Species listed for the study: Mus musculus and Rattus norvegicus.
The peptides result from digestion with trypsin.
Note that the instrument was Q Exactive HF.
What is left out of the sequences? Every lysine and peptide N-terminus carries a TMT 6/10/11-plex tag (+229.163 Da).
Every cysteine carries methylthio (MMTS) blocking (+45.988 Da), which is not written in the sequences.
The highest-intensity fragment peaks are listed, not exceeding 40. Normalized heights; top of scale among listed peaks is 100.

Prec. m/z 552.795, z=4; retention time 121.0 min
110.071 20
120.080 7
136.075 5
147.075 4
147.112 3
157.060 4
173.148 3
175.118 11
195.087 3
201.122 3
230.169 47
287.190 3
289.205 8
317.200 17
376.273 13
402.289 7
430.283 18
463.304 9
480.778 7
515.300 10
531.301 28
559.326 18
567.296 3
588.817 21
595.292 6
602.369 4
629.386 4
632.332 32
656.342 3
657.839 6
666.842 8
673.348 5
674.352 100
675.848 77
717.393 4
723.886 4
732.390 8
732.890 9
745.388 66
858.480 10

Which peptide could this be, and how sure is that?
1) SLEDALSSDTSGHFKR, probability 0.99

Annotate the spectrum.
110.071 imm. H, 120.080 imm. F, 175.118 y1+, 195.087 GH internal, 201.122 LS internal, 230.169 cleaved tag, 289.205 a1+, 317.200 b1+, 402.289 a2+, 430.283 b2+, 480.778 y6++, 531.301 y7++, 559.326 b3+, 588.817 y8++, 632.332 y9++, 656.342 b4-H2O+, 666.842 y10-H2O++, 674.352 b4+, 675.848 y10++, 717.393 a5+, 732.390 y11++, 732.890 y11++ isotope, 745.388 b5+

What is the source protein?
Annexin A6 (Anxa6, P48037, Rattus norvegicus), residues 484 to 499; number of other genes with the same peptide: 1.

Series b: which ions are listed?
b1, b2, b3, b4 and b5.